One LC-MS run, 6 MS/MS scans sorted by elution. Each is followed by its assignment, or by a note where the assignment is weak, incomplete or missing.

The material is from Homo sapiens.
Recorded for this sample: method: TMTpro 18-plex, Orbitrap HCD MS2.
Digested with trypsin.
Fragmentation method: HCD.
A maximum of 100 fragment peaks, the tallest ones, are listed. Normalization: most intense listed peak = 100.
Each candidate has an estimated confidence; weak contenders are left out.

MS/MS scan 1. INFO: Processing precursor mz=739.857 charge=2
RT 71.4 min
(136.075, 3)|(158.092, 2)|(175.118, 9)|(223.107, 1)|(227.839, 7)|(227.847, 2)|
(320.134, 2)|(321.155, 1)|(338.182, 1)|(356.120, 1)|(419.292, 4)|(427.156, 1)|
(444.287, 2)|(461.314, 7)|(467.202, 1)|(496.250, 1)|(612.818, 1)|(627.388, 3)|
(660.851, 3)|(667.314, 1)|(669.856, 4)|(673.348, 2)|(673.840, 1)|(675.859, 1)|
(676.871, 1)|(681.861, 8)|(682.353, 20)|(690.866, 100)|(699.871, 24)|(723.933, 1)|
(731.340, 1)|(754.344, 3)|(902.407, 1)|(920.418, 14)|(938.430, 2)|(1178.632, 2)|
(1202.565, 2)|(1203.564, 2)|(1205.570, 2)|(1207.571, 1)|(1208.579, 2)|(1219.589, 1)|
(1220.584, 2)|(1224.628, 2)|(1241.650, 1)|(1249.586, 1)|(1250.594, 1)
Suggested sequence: [TMTpro]-RPS[Phospho]SGNASYR
Est. probability: 0.95
Calculated mass: 1477.6999 Da
Matched peaks: 175.118 is y1+, 338.182 is y2+, 496.250 is y4+, 667.314 is y6+, 754.344 is y7+, 461.314 is b1+, 158.092 is y1-NH3+, 321.155 is y2-NH3+, 920.418 is y9-H3PO4+, 627.388 is b3-H3PO4+, 690.866 is parent-H3PO4++, 731.340 is parent-NH3++, 136.075 is imm. Y

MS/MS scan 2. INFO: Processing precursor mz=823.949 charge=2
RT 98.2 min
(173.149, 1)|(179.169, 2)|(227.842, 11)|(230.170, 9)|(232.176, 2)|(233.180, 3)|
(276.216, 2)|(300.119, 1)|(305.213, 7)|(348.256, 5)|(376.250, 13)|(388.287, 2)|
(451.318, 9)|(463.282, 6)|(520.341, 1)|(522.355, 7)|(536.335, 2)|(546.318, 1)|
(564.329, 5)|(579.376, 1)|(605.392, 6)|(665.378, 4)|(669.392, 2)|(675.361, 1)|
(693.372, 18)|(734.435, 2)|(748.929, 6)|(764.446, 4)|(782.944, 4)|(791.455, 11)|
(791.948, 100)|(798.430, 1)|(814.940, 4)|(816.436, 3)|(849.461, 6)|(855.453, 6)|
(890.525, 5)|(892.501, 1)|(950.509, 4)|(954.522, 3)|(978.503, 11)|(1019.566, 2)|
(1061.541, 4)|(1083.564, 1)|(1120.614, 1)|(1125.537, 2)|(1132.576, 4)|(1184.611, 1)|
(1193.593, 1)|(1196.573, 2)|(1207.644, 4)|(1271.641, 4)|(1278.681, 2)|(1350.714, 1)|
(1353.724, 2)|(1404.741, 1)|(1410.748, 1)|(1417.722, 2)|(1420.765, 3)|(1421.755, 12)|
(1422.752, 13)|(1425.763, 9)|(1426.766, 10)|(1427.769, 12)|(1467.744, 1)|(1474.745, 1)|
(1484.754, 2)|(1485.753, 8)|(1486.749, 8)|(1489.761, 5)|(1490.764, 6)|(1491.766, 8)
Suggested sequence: [TMTpro]-ASTEVGEM[Oxidation]AK[TMTpro]
Est. probability: 0.99
Calculated mass: 1645.8842 Da
Matched peaks: 451.318 is y1+, 522.355 is y2+, 669.392 is y3+, 798.430 is y4+, 855.453 is y5+, 954.522 is y6+, 1083.564 is y7+, 1184.611 is y8+, 1271.641 is y9+, 376.250 is b1+, 463.282 is b2+, 564.329 is b3+, 693.372 is b4+, 849.461 is b6+, 978.503 is b7+, 1125.537 is b8+, 1196.573 is b9+, 605.392 is y3-CH4SO+, 734.435 is y4-CH4SO+, 791.455 is y5-CH4SO+, 890.525 is y6-CH4SO+, 1019.566 is y7-CH4SO+, 1120.614 is y8-CH4SO+, 1207.644 is y9-CH4SO+, 546.318 is b3-H2O+, 675.361 is b4-H2O+, 1061.541 is b8-CH4SO+, 1132.576 is b9-CH4SO+, 348.256 is a1+, 536.335 is a3+, 665.378 is a4+, 950.509 is a7+, 791.948 is parent-CH4SO++, 814.940 is parent-H2O++, 305.213 is intact tag

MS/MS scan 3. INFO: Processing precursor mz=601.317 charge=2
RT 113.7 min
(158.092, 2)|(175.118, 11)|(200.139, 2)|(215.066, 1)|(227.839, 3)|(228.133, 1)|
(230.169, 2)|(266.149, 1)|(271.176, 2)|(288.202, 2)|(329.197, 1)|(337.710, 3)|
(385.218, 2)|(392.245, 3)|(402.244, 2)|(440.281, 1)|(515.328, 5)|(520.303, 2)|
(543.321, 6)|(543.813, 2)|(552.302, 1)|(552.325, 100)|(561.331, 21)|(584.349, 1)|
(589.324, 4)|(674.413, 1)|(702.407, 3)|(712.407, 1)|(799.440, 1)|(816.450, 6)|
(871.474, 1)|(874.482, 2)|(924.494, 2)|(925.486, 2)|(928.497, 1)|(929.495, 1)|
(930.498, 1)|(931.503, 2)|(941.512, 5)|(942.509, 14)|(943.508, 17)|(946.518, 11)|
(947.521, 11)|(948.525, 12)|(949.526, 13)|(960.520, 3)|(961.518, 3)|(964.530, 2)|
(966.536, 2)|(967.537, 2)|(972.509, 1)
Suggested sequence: [TMTpro]-SQS[Phospho]LNIR
Est. probability: 0.99
Calculated mass: 1200.6188 Da
Matched peaks: 175.118 is y1+, 288.202 is y2+, 402.244 is y3+, 515.328 is y4+, 392.245 is b1+, 520.303 is b2+, 158.092 is y1-NH3+, 271.176 is y2-NH3+, 385.218 is y3-NH3+, 584.349 is y5-H3PO4+, 712.407 is y6-H3PO4+, 589.324 is b3-H3PO4+, 702.407 is b4-H3PO4+, 816.450 is b5-H3PO4+, 552.325 is parent-H3PO4++, 200.139 is LN-CO internal, 228.133 is LN internal

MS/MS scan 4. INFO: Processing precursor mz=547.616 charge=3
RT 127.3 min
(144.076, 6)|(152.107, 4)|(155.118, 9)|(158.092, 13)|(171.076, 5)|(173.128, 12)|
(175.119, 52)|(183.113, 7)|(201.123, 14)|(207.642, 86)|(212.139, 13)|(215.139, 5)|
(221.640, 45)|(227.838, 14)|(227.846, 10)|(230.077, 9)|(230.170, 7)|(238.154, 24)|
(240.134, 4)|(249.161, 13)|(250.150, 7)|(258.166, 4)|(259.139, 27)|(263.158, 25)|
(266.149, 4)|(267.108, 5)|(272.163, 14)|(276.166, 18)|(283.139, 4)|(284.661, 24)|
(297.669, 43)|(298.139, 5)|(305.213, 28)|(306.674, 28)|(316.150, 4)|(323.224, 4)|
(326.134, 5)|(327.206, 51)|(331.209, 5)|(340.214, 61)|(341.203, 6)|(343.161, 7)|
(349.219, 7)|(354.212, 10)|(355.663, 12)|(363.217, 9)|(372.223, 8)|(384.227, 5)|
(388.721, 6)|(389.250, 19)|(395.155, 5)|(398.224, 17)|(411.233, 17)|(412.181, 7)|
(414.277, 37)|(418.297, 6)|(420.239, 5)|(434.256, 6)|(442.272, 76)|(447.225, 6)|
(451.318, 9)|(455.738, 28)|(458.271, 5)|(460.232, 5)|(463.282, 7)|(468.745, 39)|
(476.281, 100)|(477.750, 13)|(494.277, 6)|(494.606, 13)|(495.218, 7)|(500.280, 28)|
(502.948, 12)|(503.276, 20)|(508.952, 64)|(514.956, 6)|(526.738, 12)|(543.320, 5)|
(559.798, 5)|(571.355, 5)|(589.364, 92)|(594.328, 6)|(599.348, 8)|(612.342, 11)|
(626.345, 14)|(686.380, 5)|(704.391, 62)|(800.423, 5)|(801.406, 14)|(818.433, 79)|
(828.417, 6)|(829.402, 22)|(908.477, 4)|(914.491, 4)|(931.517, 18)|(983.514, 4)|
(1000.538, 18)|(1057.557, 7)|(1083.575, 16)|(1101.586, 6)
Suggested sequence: [TMTpro]-HTS[Phospho]LNDLSLTR
Est. probability: 0.99
Calculated mass: 1639.8255 Da
Matched peaks: 175.119 is y1+, 276.166 is y2+, 389.250 is y3+, 476.281 is y4+, 589.364 is y5+, 704.391 is y6+, 818.433 is y7+, 931.517 is y8+, 442.272 is b1+, 221.640 is b1++, 543.320 is b2+, 272.163 is b2++, 355.663 is b3++, 526.738 is b6++, 158.092 is y1-NH3+, 259.139 is y2-NH3+, 372.223 is y3-NH3+, 458.271 is y4-H2O+, 571.355 is y5-H2O+, 686.380 is y6-H2O+, 800.423 is y7-H2O+, 801.406 is y7-NH3+, 914.491 is y8-NH3+, 1000.538 is y9-H3PO4+, 1101.586 is y10-H3PO4+, 263.158 is b2-H2O++, 612.342 is b3-H3PO4+, 306.674 is b3-H3PO4++, 363.217 is b4-H3PO4++, 420.239 is b5-H3PO4++, 477.750 is b6-H3PO4++, 414.277 is a1+, 514.956 is parent-H3PO4+++, 173.128 is LS-CO internal, 183.113 is LS-H2O internal, 201.123 is LS internal, 215.139 is LT internal, 230.077 is ND internal, 298.139 is DLS-H2O internal, 316.150 is DLS internal, 343.161 is LND internal, 305.213 is intact tag

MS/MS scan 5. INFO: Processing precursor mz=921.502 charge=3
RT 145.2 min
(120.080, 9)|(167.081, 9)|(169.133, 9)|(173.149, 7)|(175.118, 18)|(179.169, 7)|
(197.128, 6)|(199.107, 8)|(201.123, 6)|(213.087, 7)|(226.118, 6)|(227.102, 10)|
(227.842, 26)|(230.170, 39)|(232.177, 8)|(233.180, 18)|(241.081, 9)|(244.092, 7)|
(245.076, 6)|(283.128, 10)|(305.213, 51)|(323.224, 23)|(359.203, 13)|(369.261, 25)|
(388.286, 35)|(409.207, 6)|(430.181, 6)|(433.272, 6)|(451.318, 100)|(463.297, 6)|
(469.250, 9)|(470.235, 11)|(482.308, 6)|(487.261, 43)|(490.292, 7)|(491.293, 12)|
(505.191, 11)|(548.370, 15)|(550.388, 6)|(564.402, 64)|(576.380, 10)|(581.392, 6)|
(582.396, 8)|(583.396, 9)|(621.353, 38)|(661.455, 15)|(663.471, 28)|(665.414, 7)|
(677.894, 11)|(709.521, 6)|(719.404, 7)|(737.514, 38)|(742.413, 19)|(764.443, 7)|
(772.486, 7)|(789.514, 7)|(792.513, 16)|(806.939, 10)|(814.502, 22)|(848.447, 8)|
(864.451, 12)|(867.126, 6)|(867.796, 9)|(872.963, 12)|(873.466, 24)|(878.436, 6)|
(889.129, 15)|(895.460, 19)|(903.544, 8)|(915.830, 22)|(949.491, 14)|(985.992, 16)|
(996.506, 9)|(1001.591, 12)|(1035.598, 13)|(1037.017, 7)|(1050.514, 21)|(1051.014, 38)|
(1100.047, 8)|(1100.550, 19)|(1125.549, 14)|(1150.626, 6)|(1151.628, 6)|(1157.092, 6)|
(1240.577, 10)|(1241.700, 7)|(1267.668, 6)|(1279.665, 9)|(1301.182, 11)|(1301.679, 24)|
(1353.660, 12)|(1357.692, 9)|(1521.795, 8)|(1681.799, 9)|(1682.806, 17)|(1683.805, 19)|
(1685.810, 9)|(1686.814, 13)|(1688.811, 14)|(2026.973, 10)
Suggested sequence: [TMTpro]-K[TMTpro]PEYDLEEDDQEVLK[TMTpro]
Est. probability: 0.99
Calculated mass: 2761.4843 Da
Matched peaks: 451.318 is y1+, 564.402 is y2+, 663.471 is y3+, 792.513 is y4+, 1035.598 is y6+, 1150.626 is y7+, 1279.665 is y8+, 1521.795 is y10+, 737.514 is b1+, 369.261 is b1++, 482.308 is b3++, 1241.700 is b5+, 621.353 is b5++, 677.894 is b6++, 742.413 is b7++, 806.939 is b8++, 864.451 is b9++, 985.992 is b11++, 1050.514 is b12++, 1100.047 is b13++, 903.544 is y5-NH3+, 709.521 is a1+, 915.830 is parent-NH3+++, 505.191 is PEYD internal, 305.213 is intact tag, 1051.014 is b12++ iso1, 1100.550 is b13++ iso1, 1151.628 is y7+ iso1

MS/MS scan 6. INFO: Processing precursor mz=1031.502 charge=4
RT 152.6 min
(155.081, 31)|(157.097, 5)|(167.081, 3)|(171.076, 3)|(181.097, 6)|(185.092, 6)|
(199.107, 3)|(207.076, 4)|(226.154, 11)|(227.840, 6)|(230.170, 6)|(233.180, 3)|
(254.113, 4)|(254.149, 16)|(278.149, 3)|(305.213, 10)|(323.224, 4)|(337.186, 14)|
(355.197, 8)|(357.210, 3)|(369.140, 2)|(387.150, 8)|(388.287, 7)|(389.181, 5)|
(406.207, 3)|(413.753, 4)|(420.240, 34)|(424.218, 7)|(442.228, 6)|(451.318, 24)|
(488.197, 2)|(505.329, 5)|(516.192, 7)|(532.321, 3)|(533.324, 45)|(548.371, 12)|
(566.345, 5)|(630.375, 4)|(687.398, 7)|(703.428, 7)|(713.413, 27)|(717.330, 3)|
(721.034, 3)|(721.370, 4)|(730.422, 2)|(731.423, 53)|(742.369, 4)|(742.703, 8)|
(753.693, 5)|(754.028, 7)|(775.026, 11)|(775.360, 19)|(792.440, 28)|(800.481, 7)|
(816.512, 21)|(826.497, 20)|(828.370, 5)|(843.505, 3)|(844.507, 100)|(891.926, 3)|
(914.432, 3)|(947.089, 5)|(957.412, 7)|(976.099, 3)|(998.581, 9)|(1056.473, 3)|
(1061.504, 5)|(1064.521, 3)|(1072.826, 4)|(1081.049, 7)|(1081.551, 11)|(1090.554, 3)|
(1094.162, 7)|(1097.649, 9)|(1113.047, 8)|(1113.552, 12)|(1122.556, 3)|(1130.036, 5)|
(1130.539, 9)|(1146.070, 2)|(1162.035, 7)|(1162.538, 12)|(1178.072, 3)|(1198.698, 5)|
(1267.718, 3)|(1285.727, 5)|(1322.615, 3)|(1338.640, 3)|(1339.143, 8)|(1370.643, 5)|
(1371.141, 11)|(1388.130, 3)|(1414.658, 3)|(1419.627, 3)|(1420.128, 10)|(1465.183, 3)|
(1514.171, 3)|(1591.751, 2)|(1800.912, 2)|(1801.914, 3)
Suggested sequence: [TMTpro]-DLPTIPGVTSPSSDEPPM[Oxidation]EASQSHLRNS[Phospho]PEDK[TMTpro]
Est. probability: 0.70
Other candidates: [TMTpro]-DLPTIPGVTSPSSDEPPM[Oxidation]EASQS[Phospho]HLRNSPEDK[TMTpro] (confidence 0.10); [TMTpro]-DLPTIPGVTSPSSDEPPM[Oxidation]EAS[Phospho]QSHLRNSPEDK[TMTpro] (confidence 0.10)
Matched peaks for the first candidate: 451.318 is y1+, 566.345 is y2+, 792.440 is y4+, 1162.035 is y17++, 775.026 is y17+++, 1419.627 is y22++, 420.240 is b1+, 533.324 is b2+, 630.375 is b3+, 731.423 is b4+, 844.507 is b5+, 998.581 is b7+, 1097.649 is b8+, 1198.698 is b9+, 1285.727 is b10+, 1800.912 is b15+, 775.360 is y10-NH3++, 1064.521 is y16-H3PO4++, 1113.047 is y17-H3PO4++, 1130.036 is y17-CH4SO++, 1370.643 is y22-H3PO4++, 713.413 is b4-H2O+, 826.497 is b5-H2O+, 1267.718 is b10-H2O+, 505.329 is a2+, 703.428 is a4+, 816.512 is a5+, 155.081 is PG internal, 157.097 is GV internal, 167.081 is SP-H2O internal, 181.097 is PT-H2O internal, 185.092 is SP internal, 199.107 is PT internal, 254.149 is PGV internal, 355.197 is PGVT internal, 387.150 is PSSD internal, 442.228 is PGVTS internal, 516.192 is PSSDE internal, 305.213 is intact tag, 1113.552 is y17-H3PO4++ iso1, 1130.539 is y17-CH4SO++ iso1, 1162.538 is y17++ iso1, 1371.141 is y22-H3PO4++ iso1, 1420.128 is y22++ iso1, 1801.914 is b15+ iso1